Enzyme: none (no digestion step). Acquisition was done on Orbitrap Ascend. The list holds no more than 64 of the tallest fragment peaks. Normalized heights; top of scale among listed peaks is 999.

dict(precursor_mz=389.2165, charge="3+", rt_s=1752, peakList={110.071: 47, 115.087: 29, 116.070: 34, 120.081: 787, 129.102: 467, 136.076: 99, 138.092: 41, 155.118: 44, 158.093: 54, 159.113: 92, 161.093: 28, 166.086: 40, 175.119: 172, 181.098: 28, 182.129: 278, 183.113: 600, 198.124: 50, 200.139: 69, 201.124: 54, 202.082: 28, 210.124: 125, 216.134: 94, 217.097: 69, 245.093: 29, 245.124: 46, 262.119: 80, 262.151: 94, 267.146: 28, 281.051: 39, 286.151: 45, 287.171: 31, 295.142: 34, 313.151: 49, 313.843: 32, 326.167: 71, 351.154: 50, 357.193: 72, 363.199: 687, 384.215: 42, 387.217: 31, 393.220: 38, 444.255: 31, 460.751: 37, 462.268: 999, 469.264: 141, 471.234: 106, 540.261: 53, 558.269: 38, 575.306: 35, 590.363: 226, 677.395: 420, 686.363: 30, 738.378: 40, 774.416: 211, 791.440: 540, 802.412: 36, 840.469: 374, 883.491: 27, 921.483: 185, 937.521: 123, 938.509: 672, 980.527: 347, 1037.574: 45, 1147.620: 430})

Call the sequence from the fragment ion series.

The precursor ion at m/z 389.2165 carries charge 3+, so its neutral mass is 1164.628 Da.

y series, reading in from the C-terminus, initial value water plus a proton (19.018):
y1 175.119: +156.101 = R
y2 262.151: +87.032 = S
y3 363.199: +101.048 = T
y4 462.268: +99.069 = V
y5 590.363: +128.095 = K
y6 677.395: +87.032 = S
y7 791.440: +114.045 = N
y8 938.509: +147.069 = F
y9 1037.574: +99.065 = V
Step from the final y ion to the whole peptide (MH+): 128.06 = Q

Answer: the peptide is QVFNSKVTSR, with calculated mass 1164.625 Da.

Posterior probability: 99%
Explained peaks: 462.268: y4, 120.081: Imm-F, 363.199: y3, 938.509: y8, 183.113: int(VT-H2O), 791.440: y7, 677.395: y6, 590.363: y5, 774.416: y7-NH3, 921.483: y8-NH3, 175.119: y1, 210.124: b2-H2O, 471.234: b4-H2O, 262.151: y2, 216.134: int(SK), 262.119: int(FN), 357.193: b3-H2O, 200.139: a2, 201.124: int(VT), 158.093: y1-NH3, 198.124: int(SK-H2O), 245.124: y2-NH3, 1037.574: y9, 558.269: b5-H2O, 393.220: b7-H2O^2, 460.751: y8-H2O^2, 287.171: y5-NH3^2, 387.217: y7-H2O^2, 444.255: y4-H2O, 686.363: b6-H2O, 202.082: int(NS)